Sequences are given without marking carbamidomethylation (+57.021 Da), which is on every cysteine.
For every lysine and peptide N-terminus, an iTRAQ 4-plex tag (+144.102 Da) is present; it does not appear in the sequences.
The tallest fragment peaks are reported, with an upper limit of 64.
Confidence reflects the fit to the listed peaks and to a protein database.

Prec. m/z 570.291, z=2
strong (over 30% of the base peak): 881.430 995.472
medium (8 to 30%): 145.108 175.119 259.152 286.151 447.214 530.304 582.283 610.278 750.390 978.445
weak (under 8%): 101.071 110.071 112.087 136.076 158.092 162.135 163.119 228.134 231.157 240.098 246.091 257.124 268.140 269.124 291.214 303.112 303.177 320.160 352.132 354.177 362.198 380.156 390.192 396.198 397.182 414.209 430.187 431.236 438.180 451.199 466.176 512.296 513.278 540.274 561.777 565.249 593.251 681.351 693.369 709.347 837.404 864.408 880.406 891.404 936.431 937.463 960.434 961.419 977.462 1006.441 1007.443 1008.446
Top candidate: NMGYVQQR - 99%
Elemental formula: C45[13C]3H78N15[15N]O14S
Explained intensity: 57%
Cleavages seen: 7 of 7
Protein match: Mitotic checkpoint protein BUB3 (Bub3, Q9WVA3)
Order not fixed by the main ion series: none
Identified fragments:
m/z 101.071: Q immonium
m/z 112.087: R-NH3 immonium
m/z 136.076: Y immonium
m/z 145.108: whole tag
m/z 158.092: y1-NH3
m/z 175.119: y1
m/z 228.134: internal-VQ
m/z 231.157: a1
m/z 257.124: internal-QQ
m/z 259.152: b1
m/z 286.151: y2-NH3
m/z 303.177: y2
m/z 320.160: internal-GYV
m/z 352.132: internal-MGY
m/z 362.198: a2
m/z 390.192: b2
m/z 414.209: y3-NH3
m/z 430.187: b3-NH3
m/z 431.236: y3
m/z 447.214: b3
m/z 451.199: internal-MGYV
m/z 512.296: y4-H2O
m/z 513.278: y4-NH3
m/z 530.304: y4
m/z 561.777: precursor-NH3^2
m/z 582.283: a4
m/z 593.251: b4-NH3
m/z 610.278: b4
m/z 681.351: a5
m/z 693.369: y5
m/z 709.347: b5
m/z 750.390: y6
m/z 837.404: b6
m/z 864.408: y7-NH3
m/z 881.430: y7

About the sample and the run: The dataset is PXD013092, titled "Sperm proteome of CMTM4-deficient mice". The sample analysed here came from Mus musculus. Protein cleavage by trypsin. Recorded on Q Exactive.